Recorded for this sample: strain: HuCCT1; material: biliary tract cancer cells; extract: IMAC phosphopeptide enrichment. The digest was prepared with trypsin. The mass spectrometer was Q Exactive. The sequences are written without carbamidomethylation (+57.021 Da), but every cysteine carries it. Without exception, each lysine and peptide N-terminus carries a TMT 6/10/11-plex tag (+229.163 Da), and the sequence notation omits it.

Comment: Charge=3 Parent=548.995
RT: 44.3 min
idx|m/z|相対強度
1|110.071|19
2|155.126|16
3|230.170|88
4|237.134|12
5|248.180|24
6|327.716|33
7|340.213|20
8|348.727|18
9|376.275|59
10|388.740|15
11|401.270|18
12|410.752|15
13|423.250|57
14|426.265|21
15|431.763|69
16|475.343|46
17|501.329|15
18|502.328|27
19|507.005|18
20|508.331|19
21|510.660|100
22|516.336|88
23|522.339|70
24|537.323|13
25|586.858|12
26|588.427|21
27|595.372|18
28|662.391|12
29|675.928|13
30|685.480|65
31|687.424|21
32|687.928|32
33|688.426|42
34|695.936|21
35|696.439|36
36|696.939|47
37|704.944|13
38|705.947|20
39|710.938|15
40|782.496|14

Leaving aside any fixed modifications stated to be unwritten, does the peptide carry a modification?
Yes: phosphorylation on S6.

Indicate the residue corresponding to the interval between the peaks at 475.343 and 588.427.
The gap amounts to 113.084; the matching residue is leucine or isoleucine (L/I) at residue mass 113.084.

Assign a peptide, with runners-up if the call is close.
GRPRPS[Phospho]PLVK
Confidence: 99%

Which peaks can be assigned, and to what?
376.28: y1
475.34: y2
588.43: y3
685.48: y4
696.44: b4
348.73: b4++
426.27: b2-NH3
522.34: b3-H2O
340.21: b4-NH3++
388.74: b5-NH3++
431.76: b6-H3PO4++
516.34: p-H3PO4+++
230.17: whole tag